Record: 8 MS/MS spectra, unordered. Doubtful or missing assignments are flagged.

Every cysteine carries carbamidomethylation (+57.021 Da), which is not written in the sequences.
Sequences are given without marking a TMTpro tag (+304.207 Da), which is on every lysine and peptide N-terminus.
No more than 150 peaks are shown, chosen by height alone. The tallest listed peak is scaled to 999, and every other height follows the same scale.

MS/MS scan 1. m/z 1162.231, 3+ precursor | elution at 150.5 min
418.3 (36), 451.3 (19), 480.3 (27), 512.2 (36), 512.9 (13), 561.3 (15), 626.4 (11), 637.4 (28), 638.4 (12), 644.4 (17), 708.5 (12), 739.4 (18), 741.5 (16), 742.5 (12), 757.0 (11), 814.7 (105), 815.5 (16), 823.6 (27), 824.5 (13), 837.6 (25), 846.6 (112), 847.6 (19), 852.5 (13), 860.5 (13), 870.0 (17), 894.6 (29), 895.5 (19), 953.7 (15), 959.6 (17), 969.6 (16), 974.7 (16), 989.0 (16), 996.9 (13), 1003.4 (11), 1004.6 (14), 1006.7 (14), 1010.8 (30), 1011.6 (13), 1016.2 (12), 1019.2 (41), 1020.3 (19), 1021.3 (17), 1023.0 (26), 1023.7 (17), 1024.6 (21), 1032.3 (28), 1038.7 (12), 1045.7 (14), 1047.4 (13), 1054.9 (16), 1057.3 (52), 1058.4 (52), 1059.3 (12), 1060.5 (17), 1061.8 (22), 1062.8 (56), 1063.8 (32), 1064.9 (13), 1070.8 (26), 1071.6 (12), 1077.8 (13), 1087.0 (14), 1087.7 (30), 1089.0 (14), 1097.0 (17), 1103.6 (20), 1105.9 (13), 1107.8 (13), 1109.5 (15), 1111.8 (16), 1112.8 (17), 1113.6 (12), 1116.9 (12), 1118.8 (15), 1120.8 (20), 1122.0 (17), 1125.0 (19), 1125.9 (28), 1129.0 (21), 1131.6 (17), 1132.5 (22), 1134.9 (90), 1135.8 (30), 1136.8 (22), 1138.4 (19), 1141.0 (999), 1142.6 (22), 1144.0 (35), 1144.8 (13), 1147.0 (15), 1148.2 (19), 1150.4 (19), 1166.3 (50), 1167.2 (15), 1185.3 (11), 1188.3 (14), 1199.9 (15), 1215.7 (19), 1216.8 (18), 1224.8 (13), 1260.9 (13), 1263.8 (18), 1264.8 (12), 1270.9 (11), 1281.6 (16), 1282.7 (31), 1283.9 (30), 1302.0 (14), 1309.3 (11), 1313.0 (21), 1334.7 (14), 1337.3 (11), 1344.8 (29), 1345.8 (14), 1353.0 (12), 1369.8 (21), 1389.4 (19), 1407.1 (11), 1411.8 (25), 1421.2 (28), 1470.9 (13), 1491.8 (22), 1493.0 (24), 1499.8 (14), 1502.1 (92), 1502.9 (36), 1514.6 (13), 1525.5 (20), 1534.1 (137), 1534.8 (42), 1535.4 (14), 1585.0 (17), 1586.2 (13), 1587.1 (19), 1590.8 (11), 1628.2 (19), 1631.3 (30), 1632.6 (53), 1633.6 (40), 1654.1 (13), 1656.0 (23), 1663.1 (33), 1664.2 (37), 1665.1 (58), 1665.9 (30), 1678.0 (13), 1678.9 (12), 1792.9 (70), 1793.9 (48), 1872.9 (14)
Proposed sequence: LPESENLQEFWDNLIGGVDM[Oxidation]VTDDDRR at M+1 (moderate, 65%); alternatively LPESENLQEFWDN[Deamidated]LIGGVDM[Oxidation]VTDDDRR (very weak, 20%)
Source protein: Fatty acid synthase (FASN, P49327); Organism: Homo sapiens
Assigned peaks (best match): {"418.3": "b1", "512.2": "y8++", "846.6": "y15++", "1010.8": "b14++", "1087.7": "b7", "1134.9": "y19++", "1344.8": "b9", "1345.8": "b9 isotope", "1491.8": "b10", "1493.0": "b10 isotope", "1534.1": "y26++", "1792.9": "b12", "1793.9": "b12 isotope"}

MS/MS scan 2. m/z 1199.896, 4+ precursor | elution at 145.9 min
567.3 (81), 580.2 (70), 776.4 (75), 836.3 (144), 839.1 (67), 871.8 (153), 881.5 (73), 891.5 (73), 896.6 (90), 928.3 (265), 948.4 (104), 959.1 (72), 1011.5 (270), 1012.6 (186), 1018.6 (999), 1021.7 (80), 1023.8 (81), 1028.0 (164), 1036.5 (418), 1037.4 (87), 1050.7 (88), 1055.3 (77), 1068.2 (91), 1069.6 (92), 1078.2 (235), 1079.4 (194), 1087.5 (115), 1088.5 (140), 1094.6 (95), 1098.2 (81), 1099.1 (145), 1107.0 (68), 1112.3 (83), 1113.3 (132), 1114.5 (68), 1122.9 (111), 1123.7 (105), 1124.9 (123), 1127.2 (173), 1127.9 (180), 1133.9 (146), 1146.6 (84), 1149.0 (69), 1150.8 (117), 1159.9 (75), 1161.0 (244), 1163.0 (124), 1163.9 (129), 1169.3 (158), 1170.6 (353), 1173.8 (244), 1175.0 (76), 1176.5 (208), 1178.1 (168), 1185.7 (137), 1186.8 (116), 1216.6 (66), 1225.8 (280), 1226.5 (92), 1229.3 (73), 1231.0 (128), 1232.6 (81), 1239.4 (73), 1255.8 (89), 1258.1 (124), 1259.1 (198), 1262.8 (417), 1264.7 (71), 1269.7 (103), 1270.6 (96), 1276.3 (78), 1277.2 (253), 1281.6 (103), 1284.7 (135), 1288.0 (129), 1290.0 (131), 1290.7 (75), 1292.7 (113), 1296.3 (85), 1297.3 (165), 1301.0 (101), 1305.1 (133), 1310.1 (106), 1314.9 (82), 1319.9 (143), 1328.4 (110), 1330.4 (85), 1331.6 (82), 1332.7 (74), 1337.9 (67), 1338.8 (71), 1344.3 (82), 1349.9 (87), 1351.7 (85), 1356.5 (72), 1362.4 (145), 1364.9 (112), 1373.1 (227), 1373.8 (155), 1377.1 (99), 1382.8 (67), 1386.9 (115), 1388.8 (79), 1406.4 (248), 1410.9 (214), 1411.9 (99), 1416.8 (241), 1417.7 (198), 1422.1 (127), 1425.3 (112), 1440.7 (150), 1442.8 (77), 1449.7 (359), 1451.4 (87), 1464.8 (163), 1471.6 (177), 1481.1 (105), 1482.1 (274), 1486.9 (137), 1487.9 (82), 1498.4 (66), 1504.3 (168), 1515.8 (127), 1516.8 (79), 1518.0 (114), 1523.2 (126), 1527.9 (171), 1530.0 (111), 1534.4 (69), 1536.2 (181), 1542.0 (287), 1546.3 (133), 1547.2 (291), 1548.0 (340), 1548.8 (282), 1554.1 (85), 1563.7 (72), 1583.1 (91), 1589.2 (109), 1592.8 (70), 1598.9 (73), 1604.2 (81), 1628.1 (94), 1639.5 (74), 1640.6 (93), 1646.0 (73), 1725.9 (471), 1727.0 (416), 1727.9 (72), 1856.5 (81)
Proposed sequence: FDTIDDKVGAAISMTYITSKPIVFVGTGQTYCDLR at M+1 (very strong, 99%)
Chemical formula: C197[13C]21H347N45[15N]6O64S2; Source protein: Signal recognition particle receptor subunit alpha (SRPRA, P08240); Organism: Homo sapiens
Assigned peaks: {"567.3": "b2", "836.3": "b10++", "871.8": "b11++", "896.6": "b5", "928.3": "b12++", "1011.5": "b6", "1169.3": "b16++", "1170.6": "y10", "1173.8": "y18++", "1225.8": "b17++", "1262.8": "y29+++", "1269.7": "y11", "1270.6": "y11 isotope", "1276.3": "b18++", "1319.9": "b19++", "1362.4": "y21++", "1416.8": "y12", "1417.7": "y12 isotope", "1471.6": "y23++", "1515.8": "y13", "1516.8": "y13 isotope", "1527.9": "y24++", "1536.2": "b20++", "1563.7": "y25++", "1598.9": "y26++", "1725.9": "y15", "1727.0": "y15 isotope"}

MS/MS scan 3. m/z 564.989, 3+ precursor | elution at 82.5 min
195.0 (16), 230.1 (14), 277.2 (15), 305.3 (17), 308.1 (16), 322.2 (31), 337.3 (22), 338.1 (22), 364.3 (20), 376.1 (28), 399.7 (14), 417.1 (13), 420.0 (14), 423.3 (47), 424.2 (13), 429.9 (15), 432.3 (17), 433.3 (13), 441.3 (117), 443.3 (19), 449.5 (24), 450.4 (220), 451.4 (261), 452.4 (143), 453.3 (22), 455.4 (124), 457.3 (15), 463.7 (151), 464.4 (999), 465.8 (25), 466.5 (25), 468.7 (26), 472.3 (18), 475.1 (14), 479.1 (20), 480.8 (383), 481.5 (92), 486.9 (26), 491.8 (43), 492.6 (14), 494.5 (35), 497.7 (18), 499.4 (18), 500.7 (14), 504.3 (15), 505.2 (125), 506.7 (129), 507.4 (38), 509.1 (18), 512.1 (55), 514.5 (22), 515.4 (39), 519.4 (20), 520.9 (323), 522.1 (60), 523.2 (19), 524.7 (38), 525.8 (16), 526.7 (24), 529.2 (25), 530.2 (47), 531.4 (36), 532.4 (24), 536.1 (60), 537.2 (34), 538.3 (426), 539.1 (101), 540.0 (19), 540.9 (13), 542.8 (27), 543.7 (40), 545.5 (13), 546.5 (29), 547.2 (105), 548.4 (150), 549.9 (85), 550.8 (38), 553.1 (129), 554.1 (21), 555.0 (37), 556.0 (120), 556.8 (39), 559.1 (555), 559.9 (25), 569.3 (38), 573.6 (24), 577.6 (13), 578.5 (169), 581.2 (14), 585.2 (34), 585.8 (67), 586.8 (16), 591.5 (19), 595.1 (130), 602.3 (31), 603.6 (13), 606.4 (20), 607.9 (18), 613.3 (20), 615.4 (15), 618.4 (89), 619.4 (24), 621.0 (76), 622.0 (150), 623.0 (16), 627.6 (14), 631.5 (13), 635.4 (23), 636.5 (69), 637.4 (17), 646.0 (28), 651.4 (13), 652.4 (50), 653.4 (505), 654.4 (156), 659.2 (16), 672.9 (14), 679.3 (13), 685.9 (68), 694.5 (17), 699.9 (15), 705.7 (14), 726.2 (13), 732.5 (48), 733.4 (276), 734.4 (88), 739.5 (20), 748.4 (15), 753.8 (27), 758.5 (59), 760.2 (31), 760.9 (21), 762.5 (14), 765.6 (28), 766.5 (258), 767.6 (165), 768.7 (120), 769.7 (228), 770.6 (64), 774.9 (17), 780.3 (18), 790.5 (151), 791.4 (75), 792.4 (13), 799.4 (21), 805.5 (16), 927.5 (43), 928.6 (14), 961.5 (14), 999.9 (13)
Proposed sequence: AEIN[Deamidated]GHIDSK (very strong, 98%)
Chemical formula: C61[13C]14H123N15[15N]4O24; Source protein: Histone-lysine N-methyltransferase 2D (KMT2D, O14686); Organism: Homo sapiens
Assigned peaks: {"451.4": "y1", "455.4": "b6-H2O++", "464.4": "b6++", "480.8": "y6++", "505.2": "b2", "520.9": "b7++", "538.3": "y2 or y7++", "559.1": "parent-H2O+++", "578.5": "b8++", "595.1": "y8++", "618.4": "b3", "619.4": "b3 isotope", "622.0": "b9++", "635.4": "y3-H2O", "653.4": "y3", "654.4": "y3 isotope", "733.4": "b4", "734.4": "b4 isotope", "766.5": "y4", "767.6": "y4 isotope", "790.5": "b5", "791.4": "b5 isotope", "927.5": "b6", "928.6": "b6 isotope"}

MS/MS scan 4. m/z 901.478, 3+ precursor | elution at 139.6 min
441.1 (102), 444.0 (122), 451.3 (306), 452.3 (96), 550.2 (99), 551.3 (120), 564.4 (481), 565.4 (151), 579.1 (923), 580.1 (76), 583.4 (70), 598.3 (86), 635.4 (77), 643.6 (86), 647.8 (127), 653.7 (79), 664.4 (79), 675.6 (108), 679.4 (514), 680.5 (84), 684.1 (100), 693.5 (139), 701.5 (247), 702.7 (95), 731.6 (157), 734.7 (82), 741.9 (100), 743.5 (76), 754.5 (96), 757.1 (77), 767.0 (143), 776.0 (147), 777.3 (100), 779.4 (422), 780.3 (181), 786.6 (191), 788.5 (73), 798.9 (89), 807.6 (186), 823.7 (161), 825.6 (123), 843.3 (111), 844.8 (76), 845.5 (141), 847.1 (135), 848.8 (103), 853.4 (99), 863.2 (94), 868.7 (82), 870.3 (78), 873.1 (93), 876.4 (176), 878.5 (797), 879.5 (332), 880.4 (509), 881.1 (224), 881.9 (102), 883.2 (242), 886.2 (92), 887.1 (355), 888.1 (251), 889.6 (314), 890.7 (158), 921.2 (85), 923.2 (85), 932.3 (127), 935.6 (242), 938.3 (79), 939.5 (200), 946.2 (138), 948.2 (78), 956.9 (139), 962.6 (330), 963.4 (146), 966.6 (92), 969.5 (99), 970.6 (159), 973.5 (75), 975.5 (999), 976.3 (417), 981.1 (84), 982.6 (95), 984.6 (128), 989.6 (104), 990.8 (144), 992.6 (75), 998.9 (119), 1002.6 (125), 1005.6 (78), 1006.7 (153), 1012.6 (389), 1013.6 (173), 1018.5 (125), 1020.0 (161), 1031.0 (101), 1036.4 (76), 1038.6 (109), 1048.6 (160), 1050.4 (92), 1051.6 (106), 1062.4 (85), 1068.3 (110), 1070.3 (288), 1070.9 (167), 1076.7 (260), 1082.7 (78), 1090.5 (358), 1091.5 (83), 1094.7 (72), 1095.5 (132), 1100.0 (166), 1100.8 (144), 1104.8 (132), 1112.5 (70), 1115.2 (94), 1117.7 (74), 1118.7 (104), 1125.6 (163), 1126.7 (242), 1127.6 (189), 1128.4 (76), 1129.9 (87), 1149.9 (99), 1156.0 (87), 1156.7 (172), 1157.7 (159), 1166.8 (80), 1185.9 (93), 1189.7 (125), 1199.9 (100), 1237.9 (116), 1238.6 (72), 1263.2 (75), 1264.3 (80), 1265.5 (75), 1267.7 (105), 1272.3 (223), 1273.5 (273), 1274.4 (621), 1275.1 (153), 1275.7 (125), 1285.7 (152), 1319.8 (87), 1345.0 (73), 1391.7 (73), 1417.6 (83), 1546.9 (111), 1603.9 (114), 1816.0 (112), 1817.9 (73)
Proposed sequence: MDIDVPDVEVQ[Deamidated]GPDWHLK (very strong, 98%)
Chemical formula: C109[13C]14H190N24[15N]4O37S; Source protein: Neuroblast differentiation-associated protein AHNAK (AHNAK, Q09666); Organism: Homo sapiens
Assigned peaks: {"451.3": "y1", "452.3": "y1 isotope", "551.3": "b2", "564.4": "y2", "565.4": "y2 isotope", "579.1": "y7++", "664.4": "b3", "701.5": "y3", "779.4": "b4", "780.3": "b4 isotope", "878.5": "b5", "879.5": "b5 isotope", "962.6": "y14++", "975.5": "b6", "992.6": "b15-H2O++", "1002.6": "y5", "1020.0": "y15++", "1070.3": "b16++", "1076.7": "y16++", "1090.5": "b7", "1091.5": "b7 isotope", "1117.7": "b17-H2O++", "1126.7": "b17++", "1156.7": "y7", "1157.7": "y7 isotope", "1189.7": "b8", "1267.7": "y8-H2O", "1285.7": "y8", "1417.6": "b10", "1546.9": "b11", "1603.9": "b12"}

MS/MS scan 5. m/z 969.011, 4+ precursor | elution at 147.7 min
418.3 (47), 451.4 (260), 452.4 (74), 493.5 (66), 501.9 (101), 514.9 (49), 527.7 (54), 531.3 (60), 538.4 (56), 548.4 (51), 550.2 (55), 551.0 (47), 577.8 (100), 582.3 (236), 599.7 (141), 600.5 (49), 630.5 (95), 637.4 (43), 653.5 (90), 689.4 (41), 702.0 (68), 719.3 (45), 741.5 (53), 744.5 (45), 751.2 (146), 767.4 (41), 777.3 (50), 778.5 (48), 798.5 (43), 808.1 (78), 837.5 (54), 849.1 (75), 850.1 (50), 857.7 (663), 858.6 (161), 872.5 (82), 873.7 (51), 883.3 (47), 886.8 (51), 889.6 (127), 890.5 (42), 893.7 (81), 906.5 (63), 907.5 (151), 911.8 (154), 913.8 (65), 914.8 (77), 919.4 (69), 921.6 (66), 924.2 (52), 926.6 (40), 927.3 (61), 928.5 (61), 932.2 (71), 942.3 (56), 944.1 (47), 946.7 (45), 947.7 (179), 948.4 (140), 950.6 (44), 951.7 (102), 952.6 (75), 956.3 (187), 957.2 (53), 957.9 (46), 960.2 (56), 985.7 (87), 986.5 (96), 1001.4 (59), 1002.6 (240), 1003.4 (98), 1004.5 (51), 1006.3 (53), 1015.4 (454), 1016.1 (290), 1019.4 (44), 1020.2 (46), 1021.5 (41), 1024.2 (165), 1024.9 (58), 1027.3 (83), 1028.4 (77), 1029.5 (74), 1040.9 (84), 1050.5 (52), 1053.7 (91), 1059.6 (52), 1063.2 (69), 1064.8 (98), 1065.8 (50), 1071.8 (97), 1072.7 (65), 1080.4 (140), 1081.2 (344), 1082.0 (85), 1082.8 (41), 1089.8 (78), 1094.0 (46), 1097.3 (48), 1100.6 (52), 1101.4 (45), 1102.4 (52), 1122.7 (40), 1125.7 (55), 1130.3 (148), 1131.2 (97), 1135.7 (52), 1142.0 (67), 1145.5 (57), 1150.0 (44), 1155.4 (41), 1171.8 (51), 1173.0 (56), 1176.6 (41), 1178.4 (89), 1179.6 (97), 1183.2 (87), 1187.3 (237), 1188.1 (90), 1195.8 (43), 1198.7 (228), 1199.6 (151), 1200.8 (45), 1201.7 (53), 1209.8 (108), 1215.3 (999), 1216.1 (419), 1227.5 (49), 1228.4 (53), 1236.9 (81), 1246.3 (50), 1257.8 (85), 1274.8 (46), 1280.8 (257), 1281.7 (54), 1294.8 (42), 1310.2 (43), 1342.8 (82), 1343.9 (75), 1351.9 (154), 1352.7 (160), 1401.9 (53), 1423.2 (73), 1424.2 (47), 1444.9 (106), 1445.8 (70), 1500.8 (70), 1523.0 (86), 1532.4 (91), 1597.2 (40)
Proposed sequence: ILVNQLSVDDVNVLTCATGTLSNLTCNN[Deamidated]SK (moderate, 75%); alternatively ILVNQLSVDDVNVLTCATGTLSNLTCN[Deamidated]NSK (very weak, 20%)
Source protein: Junction plakoglobin (JUP, P14923); Organism: Homo sapiens
Assigned peaks (best match): {"418.3": "b1", "451.4": "y1", "452.4": "y1 isotope", "531.3": "b2", "538.4": "y2", "630.5": "b3", "653.5": "y3", "744.5": "b4", "767.4": "y4", "857.7": "b13++", "872.5": "b5", "873.7": "b5 isotope", "893.7": "y14++", "985.7": "b6", "1015.4": "y16-H2O++ or y16-NH3++", "1024.2": "y16++", "1080.4": "b17++ or y17++", "1130.3": "y18++", "1171.8": "b8", "1187.3": "y19++", "1209.8": "b20++", "1236.9": "y20++", "1342.8": "y9", "1343.9": "y9 isotope", "1351.9": "y22++", "1444.9": "y24++", "1500.8": "b11"}

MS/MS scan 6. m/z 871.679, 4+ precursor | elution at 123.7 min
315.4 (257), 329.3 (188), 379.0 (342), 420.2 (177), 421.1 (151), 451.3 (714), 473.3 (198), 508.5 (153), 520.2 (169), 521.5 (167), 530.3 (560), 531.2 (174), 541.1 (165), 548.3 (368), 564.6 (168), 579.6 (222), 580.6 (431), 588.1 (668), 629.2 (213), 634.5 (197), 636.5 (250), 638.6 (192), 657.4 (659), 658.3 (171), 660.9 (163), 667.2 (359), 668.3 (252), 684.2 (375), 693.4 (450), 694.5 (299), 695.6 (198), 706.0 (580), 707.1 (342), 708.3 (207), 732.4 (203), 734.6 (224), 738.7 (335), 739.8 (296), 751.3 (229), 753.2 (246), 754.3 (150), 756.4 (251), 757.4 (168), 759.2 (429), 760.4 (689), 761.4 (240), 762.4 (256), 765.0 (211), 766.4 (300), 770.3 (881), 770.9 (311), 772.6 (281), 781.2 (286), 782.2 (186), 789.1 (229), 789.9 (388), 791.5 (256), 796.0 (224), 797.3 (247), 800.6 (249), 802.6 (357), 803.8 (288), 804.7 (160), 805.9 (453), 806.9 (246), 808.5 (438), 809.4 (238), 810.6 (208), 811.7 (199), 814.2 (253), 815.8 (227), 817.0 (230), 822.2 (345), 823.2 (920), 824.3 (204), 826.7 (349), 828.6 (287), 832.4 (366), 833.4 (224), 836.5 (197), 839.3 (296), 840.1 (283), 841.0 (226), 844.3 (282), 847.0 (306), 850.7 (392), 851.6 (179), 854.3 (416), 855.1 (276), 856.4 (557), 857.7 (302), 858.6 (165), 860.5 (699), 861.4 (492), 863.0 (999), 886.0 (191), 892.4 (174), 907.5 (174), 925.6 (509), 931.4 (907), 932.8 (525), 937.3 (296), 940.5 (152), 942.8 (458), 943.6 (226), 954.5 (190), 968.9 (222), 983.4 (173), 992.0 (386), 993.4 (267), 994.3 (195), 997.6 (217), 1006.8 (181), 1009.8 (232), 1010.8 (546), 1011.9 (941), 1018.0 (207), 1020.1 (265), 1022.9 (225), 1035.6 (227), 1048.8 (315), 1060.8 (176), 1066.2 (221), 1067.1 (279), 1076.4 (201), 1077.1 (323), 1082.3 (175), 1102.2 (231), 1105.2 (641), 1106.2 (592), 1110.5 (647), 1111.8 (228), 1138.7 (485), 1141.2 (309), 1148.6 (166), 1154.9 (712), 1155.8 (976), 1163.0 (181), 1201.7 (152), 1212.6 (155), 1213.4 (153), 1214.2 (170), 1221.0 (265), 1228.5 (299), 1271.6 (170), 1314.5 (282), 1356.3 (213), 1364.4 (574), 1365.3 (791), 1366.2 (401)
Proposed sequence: QSHVTSDDTGMCEMVLIDHDVDLEK at M+1 (very strong, 99%)
Chemical formula: C133[13C]14H238N34[15N]4O52S3; Source protein: Target of rapamycin complex 2 subunit MAPKAP1 (MAPKAP1, Q9BPZ7); Organism: Homo sapiens
Assigned peaks: {"329.3": "b3++", "379.0": "b4++", "451.3": "y1", "520.2": "b2", "530.3": "b7++", "580.6": "y2 or y7++", "588.1": "b8++", "657.4": "b3", "658.3": "b3 isotope", "693.4": "y3", "756.4": "b4", "808.5": "y4", "809.4": "y4 isotope", "907.5": "y5", "942.8": "b14++ or y22+++", "992.0": "b15++", "1010.8": "y14++", "1048.8": "b16++", "1076.4": "y15++", "1154.9": "y17++", "1212.6": "y18++", "1364.4": "y21++"}

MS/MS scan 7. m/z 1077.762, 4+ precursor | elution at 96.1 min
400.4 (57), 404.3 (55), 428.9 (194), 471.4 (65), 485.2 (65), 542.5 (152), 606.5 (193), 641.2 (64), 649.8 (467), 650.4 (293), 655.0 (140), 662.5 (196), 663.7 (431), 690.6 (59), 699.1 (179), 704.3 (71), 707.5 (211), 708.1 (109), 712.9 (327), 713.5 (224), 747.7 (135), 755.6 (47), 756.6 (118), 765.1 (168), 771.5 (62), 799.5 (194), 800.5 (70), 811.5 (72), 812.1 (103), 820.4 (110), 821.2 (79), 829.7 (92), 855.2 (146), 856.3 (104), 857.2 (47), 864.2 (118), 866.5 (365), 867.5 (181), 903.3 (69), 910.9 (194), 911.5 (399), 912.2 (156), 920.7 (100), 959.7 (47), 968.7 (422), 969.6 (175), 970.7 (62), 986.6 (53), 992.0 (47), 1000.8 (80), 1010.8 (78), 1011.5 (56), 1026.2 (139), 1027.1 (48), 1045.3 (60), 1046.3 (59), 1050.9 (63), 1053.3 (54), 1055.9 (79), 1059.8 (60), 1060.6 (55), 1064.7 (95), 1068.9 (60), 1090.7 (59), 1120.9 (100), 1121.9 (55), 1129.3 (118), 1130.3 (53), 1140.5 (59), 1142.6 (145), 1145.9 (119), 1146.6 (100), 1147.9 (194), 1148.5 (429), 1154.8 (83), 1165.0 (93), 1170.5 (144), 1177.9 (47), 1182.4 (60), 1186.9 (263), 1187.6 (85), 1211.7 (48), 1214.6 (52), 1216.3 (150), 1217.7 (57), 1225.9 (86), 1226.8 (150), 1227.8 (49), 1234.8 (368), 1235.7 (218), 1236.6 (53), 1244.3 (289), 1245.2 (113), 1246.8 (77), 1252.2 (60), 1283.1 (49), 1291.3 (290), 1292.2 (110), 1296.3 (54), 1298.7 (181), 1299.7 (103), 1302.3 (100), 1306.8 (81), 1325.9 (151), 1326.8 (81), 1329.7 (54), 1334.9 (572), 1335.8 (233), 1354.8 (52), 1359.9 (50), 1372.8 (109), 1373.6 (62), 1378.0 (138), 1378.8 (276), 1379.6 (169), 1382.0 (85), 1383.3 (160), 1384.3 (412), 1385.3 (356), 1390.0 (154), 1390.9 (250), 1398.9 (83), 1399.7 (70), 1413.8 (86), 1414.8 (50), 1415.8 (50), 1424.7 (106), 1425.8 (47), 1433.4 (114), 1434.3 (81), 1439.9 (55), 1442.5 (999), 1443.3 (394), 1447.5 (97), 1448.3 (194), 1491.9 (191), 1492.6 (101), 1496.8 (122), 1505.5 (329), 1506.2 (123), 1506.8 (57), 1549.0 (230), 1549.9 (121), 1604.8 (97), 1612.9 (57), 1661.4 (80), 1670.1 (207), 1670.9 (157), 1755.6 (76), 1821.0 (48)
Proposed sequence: VGSNHGINQNVSQSLCQEDDYEDDKPTNYSER at M+1 (moderate, 65%); alternatively VGSNHGINQNVSQSLCQ[Deamidated]EDDYEDDKPTNYSER (very weak, 10%)
Assigned peaks (best match): {"404.3": "b1", "428.9": "b6++", "542.5": "b8++", "606.5": "b9++", "649.8": "y8++", "662.5": "b4", "663.7": "b10++", "707.5": "y9++", "712.9": "b11++", "756.6": "b12++", "765.1": "y10++", "799.5": "b5", "800.5": "b5 isotope", "864.2": "b14++", "866.5": "y7", "867.5": "y7 isotope", "920.7": "b15++", "968.7": "y13++", "1000.8": "b16++", "1064.7": "b17++", "1129.3": "b18++", "1154.8": "y16++", "1170.5": "y27+++", "1186.9": "b19++", "1211.7": "b9", "1234.8": "y17++", "1244.3": "b20++", "1291.3": "y18++", "1298.7": "y8", "1299.7": "y8 isotope", "1334.9": "y19++", "1398.9": "y20++", "1413.8": "y9", "1414.8": "y9 isotope", "1424.7": "b11", "1425.8": "b11 isotope", "1442.5": "y21++", "1491.9": "y22++", "1505.5": "b24++", "1549.0": "y23++", "1612.9": "y24++", "1670.1": "y25++"}

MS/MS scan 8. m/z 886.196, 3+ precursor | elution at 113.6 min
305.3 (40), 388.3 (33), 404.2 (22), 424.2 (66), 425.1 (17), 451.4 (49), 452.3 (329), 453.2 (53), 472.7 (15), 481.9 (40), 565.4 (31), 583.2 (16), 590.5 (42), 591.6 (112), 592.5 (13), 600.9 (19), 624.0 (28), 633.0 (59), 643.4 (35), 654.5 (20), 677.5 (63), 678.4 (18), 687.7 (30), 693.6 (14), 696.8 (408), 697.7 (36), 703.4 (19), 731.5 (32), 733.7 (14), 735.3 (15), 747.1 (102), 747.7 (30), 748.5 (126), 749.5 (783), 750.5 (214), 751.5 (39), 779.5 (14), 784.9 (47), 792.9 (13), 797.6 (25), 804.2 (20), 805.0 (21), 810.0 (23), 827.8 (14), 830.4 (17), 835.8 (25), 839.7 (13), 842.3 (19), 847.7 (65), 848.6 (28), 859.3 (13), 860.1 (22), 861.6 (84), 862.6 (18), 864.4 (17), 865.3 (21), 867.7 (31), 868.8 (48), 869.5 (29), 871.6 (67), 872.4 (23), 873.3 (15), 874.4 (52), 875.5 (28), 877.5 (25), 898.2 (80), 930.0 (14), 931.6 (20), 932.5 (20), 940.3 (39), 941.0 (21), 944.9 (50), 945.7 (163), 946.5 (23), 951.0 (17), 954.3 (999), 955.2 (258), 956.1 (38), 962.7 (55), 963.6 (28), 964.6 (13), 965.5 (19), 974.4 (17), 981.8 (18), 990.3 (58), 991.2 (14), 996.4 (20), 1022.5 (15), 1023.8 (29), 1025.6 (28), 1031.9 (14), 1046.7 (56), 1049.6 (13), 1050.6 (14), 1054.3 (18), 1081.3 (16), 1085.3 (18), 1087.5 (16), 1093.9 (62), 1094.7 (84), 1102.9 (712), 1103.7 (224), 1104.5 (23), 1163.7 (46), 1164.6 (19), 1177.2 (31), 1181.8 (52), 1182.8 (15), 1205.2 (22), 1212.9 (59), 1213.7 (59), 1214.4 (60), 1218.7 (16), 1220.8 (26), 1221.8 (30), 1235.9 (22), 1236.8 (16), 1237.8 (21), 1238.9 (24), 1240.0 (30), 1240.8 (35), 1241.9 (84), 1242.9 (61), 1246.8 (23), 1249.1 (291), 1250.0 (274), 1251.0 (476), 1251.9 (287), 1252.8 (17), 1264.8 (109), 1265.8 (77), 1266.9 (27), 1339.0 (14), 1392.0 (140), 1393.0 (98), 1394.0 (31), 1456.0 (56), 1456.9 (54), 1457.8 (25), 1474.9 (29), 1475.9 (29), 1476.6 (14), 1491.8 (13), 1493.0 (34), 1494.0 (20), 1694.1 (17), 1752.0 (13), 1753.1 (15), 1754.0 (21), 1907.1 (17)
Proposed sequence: FPQALTSN[Deamidated]TPLKPSNK (weak, 60%); alternatively FPQALTSNTPLKPSNK at M+1 (very weak, 20%)
Assigned peaks (best match): {"451.4": "y1", "452.3": "b1", "453.2": "b1 isotope", "565.4": "y2", "591.6": "y5++", "677.5": "b3", "678.4": "b3 isotope", "696.8": "y7++", "747.1": "y8++", "748.5": "b4", "749.5": "y4", "750.5": "y4 isotope", "861.6": "b5", "862.6": "b5 isotope", "945.7": "b12-H2O++ or b6-NH3", "954.3": "b12++", "962.7": "b6", "963.6": "b6 isotope", "1046.7": "b14++", "1181.8": "y5", "1182.8": "y5 isotope", "1392.0": "y7", "1393.0": "y7 isotope", "1475.9": "b11", "1493.0": "y8", "1494.0": "y8 isotope"}

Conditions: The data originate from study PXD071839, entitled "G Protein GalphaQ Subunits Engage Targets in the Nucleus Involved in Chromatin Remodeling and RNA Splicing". Species of origin: Homo sapiens. Sample conditions: strain: HEK293A; material: cells; extract: streptavidin pulldown of biotinylated proteins; multiplexed conditions: Galphaq(Q209L)-TurboID, Galphaq(wild type)-TurboID, TurboID-CaaX control. Digest: trypsin. The mass spectrometer used was Orbitrap Fusion, with CID as the fragmentation method. Fragments were measured at unit resolution, so match them within 0.5 m/z.